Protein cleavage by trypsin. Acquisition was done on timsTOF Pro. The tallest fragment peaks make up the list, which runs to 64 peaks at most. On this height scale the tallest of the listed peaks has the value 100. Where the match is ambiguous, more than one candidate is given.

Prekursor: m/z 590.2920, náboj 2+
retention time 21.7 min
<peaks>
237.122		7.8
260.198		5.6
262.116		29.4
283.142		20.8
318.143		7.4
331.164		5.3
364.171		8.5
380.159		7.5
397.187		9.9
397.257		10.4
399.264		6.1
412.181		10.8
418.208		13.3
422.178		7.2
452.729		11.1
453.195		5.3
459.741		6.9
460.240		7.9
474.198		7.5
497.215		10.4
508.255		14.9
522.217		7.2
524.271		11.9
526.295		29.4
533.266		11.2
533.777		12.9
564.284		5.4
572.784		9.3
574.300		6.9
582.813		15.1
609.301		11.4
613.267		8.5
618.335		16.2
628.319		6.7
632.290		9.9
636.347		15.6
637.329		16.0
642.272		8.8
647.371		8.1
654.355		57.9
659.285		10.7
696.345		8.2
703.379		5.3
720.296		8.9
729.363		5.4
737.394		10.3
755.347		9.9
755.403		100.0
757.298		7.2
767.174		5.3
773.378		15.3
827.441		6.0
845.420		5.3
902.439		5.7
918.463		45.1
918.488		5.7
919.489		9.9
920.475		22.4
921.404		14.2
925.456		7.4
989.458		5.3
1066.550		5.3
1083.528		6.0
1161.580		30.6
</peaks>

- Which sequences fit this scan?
    GGFYTQEHIK 0.99

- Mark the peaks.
  y2: 260.20
y3: 397.26
y4: 526.30
y5: 654.36
y6: 755.40
y7: 918.46
y7^2: 459.74
y8^2: 533.27
b3: 262.12
y5-18: 636.35
y5-17: 637.33
y6-18: 737.39
y8-18^2: 524.27
int(YTQE): 522.22
y7^2 13C: 460.24